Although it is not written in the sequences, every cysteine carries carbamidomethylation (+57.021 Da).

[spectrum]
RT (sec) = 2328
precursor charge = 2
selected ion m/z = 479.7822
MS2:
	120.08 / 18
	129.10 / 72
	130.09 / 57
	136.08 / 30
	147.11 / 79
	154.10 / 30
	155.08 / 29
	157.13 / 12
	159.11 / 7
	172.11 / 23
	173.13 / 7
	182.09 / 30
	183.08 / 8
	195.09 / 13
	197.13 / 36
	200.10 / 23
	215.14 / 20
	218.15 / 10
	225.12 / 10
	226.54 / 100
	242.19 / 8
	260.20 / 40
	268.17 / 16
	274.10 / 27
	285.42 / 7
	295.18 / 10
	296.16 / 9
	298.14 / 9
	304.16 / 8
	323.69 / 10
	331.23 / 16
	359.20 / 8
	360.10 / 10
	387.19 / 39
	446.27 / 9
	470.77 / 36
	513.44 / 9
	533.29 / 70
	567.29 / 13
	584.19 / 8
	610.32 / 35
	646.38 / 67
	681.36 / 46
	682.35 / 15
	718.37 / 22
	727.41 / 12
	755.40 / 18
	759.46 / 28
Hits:
- QAILSDAIK: very strong, 99%
Chemical formula: C42H75N11O14
Theoretical neutral mass: 957.5495 Da
Explained intensity: 61%
Cleavages seen: 7 of 8
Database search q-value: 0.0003
Protein match: Pyruvate carboxylase (FOMPIDRAFT_1023509, S8FHS0)
Location: 300-308
Observed mass: 957.550 Da
Assignments: 129.10: y1-H2O, 130.09: y1-NH3, 147.11: y1, 172.11: a2, 182.09: b2-H2O, 183.08: b2-NH3, 200.10: b2, 242.19: y2-H2O, 260.20: y2, 274.10: SDA internal, 295.18: b3-H2O, 296.16: b3-NH3, 323.69: y6^2, 331.23: y3, 387.19: LSDA internal, 446.27: y4, 470.77: precursor-H2O^2, 533.29: y5, 610.32: b6-H2O, 646.38: y6, 681.36: b7-H2O, 759.46: y7

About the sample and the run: The biological source of the sample is Fomitopsis pinicola. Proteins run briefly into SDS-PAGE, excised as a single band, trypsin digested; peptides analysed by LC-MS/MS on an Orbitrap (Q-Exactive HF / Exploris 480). Digestion protease: trypsin. Spectra from Orbitrap Exploris 480.